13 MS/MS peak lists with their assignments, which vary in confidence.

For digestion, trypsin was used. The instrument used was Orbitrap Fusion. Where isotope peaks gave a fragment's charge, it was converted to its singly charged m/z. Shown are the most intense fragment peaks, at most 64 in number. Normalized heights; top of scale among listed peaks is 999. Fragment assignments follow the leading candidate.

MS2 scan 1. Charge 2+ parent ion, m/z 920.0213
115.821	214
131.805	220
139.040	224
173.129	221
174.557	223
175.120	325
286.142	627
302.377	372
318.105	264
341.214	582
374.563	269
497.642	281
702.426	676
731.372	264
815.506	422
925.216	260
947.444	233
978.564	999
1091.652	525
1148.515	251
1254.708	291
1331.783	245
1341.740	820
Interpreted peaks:
175.120,y1
702.426,y7
815.506,y8
978.564,y9
1091.652,y10
1254.708,y11
1341.740,y12
286.142,b3
Peptide call: LGDVLSYLYLGSAALKR
Reliability: 99%
Modified residues: none
Formula: C85H139N21O24
Share of listed intensity explained: 53%

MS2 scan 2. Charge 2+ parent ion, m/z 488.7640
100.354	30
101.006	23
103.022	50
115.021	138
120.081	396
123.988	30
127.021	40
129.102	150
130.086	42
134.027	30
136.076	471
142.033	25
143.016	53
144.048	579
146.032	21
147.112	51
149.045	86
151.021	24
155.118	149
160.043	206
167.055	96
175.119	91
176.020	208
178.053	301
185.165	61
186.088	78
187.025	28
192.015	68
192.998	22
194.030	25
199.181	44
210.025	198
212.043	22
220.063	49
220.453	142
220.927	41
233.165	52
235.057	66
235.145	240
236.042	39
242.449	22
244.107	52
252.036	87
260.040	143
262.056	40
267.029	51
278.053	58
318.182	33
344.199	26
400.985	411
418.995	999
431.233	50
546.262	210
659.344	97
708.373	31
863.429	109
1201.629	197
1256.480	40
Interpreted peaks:
175.119,y1
431.233,y3
546.262,y4
659.344,y5
863.429,y7
318.182,b3
120.081,F immonium
Peptide call: LGFIDQQR
Reliability: 90%
Modified residues: none
Formula: C43H69N13O13
Share of listed intensity explained: 14%

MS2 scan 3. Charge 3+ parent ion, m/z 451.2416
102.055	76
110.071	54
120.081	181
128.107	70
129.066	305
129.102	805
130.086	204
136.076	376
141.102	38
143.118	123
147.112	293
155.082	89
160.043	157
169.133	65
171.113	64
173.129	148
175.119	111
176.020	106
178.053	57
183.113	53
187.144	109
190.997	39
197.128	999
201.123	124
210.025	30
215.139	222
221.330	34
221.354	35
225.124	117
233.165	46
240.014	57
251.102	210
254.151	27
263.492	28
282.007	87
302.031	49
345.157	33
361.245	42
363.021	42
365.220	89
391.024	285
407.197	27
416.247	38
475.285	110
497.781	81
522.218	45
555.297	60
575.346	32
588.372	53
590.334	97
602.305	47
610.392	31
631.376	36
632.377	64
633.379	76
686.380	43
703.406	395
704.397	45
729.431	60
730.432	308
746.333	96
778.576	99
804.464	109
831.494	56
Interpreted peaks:
147.112,y1
361.245,y3
475.285,y4
588.372,y5
703.406,y6
831.494,y7
416.247,y7++
497.781,y8++
555.297,y9++
129.102,y1-H2O
130.086,y1-NH3
686.380,y6-NH3
225.124,b2-H2O
746.333,b6-H2O
102.055,a1
215.139,a2
522.218,internal DYKD
136.076,Y immonium
Peptide call: EIDYKDLNTLK
Reliability: 99%
Modified residues: none
Formula: C60H98N14O21
Share of listed intensity explained: 38%

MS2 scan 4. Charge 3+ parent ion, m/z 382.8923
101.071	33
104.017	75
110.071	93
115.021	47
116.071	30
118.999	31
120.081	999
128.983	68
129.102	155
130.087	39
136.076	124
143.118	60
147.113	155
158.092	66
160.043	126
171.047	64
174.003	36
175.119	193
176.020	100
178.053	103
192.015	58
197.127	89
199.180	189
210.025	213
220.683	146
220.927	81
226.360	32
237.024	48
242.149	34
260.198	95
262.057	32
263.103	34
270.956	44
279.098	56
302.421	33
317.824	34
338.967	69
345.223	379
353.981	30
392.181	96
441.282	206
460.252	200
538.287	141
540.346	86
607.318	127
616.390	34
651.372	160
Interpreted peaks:
175.119,y1
345.223,y3
460.252,y4
607.318,y5
441.282,b5
540.346,b6
158.092,y1-NH3
242.149,internal AIG
263.103,internal FD
120.081,F immonium
Peptide call: KAIGAVFDGIR
Reliability: 99%
Modified residues: none
Formula: C52H87N15O14
Share of listed intensity explained: 43%

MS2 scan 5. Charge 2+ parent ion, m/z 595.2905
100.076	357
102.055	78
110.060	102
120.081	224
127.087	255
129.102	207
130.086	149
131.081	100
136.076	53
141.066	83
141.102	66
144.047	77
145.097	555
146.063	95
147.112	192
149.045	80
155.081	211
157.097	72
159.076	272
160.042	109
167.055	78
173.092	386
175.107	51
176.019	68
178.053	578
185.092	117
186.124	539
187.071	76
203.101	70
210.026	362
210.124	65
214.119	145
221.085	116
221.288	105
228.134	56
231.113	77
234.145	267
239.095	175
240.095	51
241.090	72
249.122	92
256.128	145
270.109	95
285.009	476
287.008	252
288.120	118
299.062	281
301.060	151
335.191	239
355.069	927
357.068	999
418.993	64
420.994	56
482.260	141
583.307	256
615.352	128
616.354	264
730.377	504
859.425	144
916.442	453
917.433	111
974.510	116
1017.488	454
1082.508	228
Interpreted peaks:
147.112,y1
234.145,y2
335.191,y3
482.260,y4
583.307,y5
730.377,y6
859.425,y7
916.442,y8
1017.488,y9
173.092,b2
129.102,y1-H2O
130.086,y1-NH3
155.081,b2-H2O
256.128,b3-H2O
145.097,a2
270.109,internal TGE-H2O
288.120,internal TGE
102.055,E immonium
120.081,F immonium
Peptide call: ATTGEFTFTSK
Reliability: 99%
Modified residues: none
Formula: C53H80N12O19
Share of listed intensity explained: 36%

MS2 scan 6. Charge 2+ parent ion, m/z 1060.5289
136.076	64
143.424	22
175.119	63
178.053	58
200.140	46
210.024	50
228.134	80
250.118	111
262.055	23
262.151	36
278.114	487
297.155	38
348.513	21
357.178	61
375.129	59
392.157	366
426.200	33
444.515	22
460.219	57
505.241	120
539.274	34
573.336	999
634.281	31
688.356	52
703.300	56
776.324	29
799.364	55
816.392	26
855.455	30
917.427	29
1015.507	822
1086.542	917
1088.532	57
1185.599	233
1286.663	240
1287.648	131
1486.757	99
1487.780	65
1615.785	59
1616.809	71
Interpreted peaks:
175.119,y1
262.151,y2
573.336,y5
688.356,y6
1015.507,y9
1086.542,y10
1185.599,y11
1286.663,y12
278.114,b2
392.157,b3
505.241,b4
634.281,b5
375.129,b3-NH3
703.300,b6-H2O
816.392,b7-H2O
917.427,b8-H2O
1088.532,b10-NH3
250.118,a2
200.140,internal NI-CO
228.134,internal NI
357.178,internal NIE
136.076,Y immonium
Peptide call: NYNIESLTVAPTEDPTLSR
Reliability: 99%
Modified residues: none
Formula: C91H146N24O34
Share of listed intensity explained: 85%

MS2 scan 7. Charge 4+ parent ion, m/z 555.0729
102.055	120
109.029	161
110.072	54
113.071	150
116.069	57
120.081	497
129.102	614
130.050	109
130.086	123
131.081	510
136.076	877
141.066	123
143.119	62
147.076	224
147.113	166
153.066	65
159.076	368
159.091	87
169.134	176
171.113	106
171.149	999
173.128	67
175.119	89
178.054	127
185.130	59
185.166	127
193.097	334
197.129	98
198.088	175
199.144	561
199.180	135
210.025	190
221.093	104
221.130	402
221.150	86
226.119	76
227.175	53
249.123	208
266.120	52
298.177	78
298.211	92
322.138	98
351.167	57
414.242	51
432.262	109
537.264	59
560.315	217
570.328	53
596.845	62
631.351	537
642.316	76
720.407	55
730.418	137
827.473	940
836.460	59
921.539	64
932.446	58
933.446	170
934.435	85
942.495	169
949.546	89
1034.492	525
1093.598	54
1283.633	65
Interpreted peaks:
175.119,y1
560.315,y5
631.351,y6
730.418,y7
827.473,y8
414.242,y8++
942.495,y9
199.144,b2
298.211,b3
949.546,b19-NH3++
171.149,a2
102.055,E immonium
Peptide call: VVVLGRPPESLKDPVAASVQR
Reliability: 90%
Modified residues: none
Formula: C98H169N29O29
Share of listed intensity explained: 32%

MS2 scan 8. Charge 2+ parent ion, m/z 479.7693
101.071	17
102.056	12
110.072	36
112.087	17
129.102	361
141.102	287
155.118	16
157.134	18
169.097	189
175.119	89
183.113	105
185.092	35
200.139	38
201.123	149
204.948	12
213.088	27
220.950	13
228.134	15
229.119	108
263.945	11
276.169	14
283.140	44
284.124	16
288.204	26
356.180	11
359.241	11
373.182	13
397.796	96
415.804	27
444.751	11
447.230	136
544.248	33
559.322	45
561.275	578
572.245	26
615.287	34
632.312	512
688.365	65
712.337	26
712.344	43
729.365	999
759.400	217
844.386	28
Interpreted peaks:
175.119,y1
288.204,y2
359.241,y3
559.322,y5
688.365,y6
759.400,y7
200.139,b2
183.113,b2-NH3
102.056,E immonium
112.087,R-NH3 immonium
Peptide call: AKAEAEALR
Reliability: 90%
Modified residues: none
Formula: C40H71N13O14
Share of listed intensity explained: 14%

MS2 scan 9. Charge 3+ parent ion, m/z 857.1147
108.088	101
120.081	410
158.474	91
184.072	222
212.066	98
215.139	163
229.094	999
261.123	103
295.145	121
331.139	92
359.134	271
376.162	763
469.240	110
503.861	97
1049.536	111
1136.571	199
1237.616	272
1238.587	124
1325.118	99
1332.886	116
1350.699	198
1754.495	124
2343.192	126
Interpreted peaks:
1136.571,y10
1237.616,y11
1350.699,y12
229.094,b2
376.162,b3
1049.536,b10
212.066,b2-NH3
359.134,b3-NH3
215.139,internal LT
120.081,F immonium
Peptide call: NNFLTLTSGTGILTSTFSHYGPIK
Reliability: 90%
Modified residues: none
Formula: C117H181N29O36
Share of listed intensity explained: 70%

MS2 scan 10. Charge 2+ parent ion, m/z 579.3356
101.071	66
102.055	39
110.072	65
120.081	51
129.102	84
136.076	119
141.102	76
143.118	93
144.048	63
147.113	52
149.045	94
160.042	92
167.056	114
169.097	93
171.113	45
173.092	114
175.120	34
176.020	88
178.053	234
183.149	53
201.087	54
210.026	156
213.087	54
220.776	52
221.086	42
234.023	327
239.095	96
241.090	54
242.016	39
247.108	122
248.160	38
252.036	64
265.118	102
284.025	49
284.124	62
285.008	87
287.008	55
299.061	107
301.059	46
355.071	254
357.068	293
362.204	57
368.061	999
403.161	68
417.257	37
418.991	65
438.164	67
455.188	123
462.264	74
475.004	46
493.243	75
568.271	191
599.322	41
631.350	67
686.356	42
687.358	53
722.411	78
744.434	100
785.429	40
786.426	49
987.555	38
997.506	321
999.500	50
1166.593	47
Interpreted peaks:
147.113,y1
417.257,y3
631.350,y5
744.434,y6
987.555,y9
171.113,b2
129.102,y1-H2O
143.118,a2
Peptide call: GLSGVLVDNRK
Reliability: 90%
Modified residues: none
Formula: C49H88N16O16
Share of listed intensity explained: 8%

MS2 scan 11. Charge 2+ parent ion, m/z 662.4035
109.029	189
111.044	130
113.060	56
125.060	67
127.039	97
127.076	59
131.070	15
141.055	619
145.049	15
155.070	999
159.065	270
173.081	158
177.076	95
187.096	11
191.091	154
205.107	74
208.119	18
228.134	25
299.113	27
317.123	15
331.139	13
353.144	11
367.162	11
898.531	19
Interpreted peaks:
898.531,y8
228.134,b2
Peptide call: LNVVSLELPALR
Reliability: 60%
Also possible: something else - 40%

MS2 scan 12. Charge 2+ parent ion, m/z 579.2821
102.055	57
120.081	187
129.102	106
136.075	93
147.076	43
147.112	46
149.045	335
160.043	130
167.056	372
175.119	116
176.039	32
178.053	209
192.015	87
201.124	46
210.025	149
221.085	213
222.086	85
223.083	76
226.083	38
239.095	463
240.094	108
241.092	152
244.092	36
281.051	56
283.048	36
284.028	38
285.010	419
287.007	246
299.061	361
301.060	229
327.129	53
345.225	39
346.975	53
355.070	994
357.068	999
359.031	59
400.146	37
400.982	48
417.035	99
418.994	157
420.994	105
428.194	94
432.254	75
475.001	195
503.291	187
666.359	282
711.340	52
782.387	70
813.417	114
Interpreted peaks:
175.119,y1
345.225,y3
432.254,y4
503.291,y5
666.359,y6
813.417,y7
244.092,b2
226.083,b2-H2O
327.129,b3-H2O
102.055,a1
120.081,F immonium
136.075,Y immonium
Peptide call: ENTFYASVAR
Reliability: 99%
Modified residues: none
Formula: C51H76N14O17
Share of listed intensity explained: 15%

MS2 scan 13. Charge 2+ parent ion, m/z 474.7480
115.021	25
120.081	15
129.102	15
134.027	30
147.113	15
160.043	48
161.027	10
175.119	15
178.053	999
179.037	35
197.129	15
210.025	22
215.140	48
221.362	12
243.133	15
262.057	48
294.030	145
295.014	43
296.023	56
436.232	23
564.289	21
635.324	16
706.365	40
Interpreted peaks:
175.119,y1
436.232,y3
564.289,y4
635.324,y5
706.365,y6
243.133,b2
215.140,a2
120.081,F immonium
Peptide call: ELAAQFNR
Reliability: 90%
Modified residues: none
Formula: C41H65N13O13
Share of listed intensity explained: 11%